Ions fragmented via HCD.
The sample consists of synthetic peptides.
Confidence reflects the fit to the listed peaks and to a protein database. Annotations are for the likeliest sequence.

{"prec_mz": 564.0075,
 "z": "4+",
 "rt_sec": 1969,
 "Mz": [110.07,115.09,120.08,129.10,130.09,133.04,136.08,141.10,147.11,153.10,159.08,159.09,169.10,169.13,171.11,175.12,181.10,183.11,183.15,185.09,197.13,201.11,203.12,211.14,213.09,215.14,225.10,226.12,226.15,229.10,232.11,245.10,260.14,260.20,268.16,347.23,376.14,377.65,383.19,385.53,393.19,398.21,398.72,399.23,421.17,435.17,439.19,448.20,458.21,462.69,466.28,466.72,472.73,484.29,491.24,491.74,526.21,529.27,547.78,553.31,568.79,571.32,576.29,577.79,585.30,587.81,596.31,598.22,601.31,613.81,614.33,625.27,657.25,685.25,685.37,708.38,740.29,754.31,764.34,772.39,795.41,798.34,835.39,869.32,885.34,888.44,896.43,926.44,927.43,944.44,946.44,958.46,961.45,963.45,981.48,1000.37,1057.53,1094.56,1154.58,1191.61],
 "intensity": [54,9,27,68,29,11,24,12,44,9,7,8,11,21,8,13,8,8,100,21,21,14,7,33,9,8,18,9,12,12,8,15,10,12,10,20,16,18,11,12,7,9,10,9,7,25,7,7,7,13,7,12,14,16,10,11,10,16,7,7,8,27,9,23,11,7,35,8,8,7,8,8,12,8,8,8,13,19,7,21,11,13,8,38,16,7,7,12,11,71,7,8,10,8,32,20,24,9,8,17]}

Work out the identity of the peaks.
y1 +K: 147.11
y2 +L: 260.20
y3 +S: 347.23
y4 +H: 484.29
y5 +S: 571.32
y6 +N: 685.37
y7 +S: 772.39
y9 +GD: 944.44
y9 2+: 472.73
y10 +L: 1057.53
y10 2+: 529.27
y11 +P: 1154.58
y11 2+: 577.79
y11 3+: 385.53
b2 +DP: 213.09
b6: 740.29
b7 +E: 869.32
b7 2+: 435.17
b8 +M: 1000.37
y1-H2O: 129.10
y1-NH3: 130.09
y4-H2O: 466.28
y5-H2O: 553.31
y9-H2O: 926.44
y11-H2O 2+: 568.79
y17-H2O 2+: 946.44
a2: 185.09
internal-PLG: 268.16
internal-PLGD: 383.19
internal-MHQE: 526.21
H immonium: 110.07

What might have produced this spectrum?
DPMMHQEMVPLGDSNSHSLK (prob. 99%)

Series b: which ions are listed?
b2, b6, b7 and b8.